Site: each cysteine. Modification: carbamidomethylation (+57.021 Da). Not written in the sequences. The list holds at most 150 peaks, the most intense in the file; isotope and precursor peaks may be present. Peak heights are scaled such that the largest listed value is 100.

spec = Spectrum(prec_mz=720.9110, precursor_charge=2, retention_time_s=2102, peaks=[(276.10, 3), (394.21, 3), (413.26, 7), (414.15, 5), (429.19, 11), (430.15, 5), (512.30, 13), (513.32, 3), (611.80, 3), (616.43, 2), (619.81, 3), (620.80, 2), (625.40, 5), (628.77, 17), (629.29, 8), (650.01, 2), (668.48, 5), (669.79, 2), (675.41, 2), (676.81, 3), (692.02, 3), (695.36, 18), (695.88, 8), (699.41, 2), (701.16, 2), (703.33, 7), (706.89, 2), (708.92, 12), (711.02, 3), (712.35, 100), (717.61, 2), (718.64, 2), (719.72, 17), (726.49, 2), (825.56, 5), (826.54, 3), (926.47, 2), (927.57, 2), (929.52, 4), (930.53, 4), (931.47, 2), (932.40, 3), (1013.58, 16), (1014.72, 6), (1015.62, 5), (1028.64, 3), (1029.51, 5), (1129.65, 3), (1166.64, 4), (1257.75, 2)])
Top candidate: GKGANSTVTIVHTR - 0.99
PTMs: none
Formula: C60H105N21O20
Monoisotopic mass: 1439.7845 Da
Mass error: +15.9 ppm
Explained intensity: 54%
Bonds covered: 9 of 13
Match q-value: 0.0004
Source protein: Bifunctional protein FolD (folD, S7U6M3)
Species: Desulfococcus multivorans
Order not fixed by the main ion series: G1-K2, G3-N5, T13-R14
Peaks accounted for: 276.10 -> y2, 413.26 -> y3, 512.30 -> y4, 513.32 -> y4 13C, 616.43 -> b7, 625.40 -> y5, 628.77 -> y12++, 712.35 -> p-H2O++, 726.49 -> y6, 825.56 -> y7, 826.54 -> y7 13C, 926.47 -> y8, 929.52 -> b10, 1013.58 -> y9, 1014.72 -> y9 13C, 1028.64 -> b11

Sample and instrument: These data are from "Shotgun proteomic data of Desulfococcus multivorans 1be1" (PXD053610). The sample was sourced from Desulfococcus multivorans DSM 2059. Sample details: strain: 1be1 (DSM 2059); material: cells; extract: whole-cell lysate, tryptic digest (soluble proteins, shotgun). Cleaved with trypsin. The peptides were measured on Bruker Daltonics amaZon series. Low-resolution MS/MS; allow 0.5 m/z on fragment masses.